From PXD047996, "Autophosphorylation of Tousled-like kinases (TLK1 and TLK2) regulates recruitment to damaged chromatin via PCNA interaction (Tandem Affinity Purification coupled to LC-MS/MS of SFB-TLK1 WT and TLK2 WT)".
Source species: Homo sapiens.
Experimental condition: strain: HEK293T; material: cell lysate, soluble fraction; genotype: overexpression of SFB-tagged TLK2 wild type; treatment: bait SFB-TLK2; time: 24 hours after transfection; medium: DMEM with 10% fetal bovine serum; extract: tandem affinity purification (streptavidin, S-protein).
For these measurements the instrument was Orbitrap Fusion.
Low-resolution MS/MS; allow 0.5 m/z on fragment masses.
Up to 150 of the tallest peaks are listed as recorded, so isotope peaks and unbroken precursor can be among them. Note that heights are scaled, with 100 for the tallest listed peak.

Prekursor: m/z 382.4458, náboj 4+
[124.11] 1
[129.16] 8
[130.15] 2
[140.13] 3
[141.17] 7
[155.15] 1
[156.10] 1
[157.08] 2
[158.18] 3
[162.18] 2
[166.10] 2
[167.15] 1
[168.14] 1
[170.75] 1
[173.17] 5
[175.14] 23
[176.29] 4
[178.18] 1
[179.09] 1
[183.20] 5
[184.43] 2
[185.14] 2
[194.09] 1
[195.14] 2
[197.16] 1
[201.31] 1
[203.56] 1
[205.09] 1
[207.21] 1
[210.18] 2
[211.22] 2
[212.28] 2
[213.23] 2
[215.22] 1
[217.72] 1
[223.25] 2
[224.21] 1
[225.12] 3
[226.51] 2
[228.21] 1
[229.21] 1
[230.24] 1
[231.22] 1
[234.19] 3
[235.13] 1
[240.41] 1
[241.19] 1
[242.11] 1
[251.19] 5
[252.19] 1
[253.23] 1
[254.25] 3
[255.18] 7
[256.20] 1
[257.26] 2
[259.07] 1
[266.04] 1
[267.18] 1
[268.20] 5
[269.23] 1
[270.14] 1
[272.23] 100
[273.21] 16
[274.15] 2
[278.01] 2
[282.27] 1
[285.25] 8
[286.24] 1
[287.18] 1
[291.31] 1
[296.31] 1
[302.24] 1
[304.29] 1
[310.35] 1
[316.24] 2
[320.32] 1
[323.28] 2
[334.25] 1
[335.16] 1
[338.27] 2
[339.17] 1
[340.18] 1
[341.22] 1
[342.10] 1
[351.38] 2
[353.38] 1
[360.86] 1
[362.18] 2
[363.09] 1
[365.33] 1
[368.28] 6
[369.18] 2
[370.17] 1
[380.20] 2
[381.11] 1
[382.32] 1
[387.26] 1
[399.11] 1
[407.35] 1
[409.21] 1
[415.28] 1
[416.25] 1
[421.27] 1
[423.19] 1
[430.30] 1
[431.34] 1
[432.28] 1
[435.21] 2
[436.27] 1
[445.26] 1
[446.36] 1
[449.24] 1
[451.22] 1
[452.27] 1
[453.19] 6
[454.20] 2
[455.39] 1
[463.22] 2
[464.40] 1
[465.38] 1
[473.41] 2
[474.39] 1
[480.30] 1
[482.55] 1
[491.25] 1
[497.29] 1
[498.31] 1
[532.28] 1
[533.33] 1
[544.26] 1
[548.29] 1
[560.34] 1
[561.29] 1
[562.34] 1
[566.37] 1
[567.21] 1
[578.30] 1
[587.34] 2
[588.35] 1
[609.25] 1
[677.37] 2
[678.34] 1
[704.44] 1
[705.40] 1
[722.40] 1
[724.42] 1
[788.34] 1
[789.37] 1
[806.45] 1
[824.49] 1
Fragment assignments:
ion	m/z
y1-NH3	158.18
y1	175.14
a2	183.20
y2-NH3	255.18
y2	272.23
y3-H2O	435.21
y3-H2O M+1	436.27
y3	453.19
y3 M+1	454.20
Interpretation: LPRSARLS[Phospho]LT[Phospho]PR
Certainty: likely, 65%
Other candidates: LPRS[Phospho]ARLSLT[Phospho]PR - unlikely, 35%
Observed mass: 1525.754 Da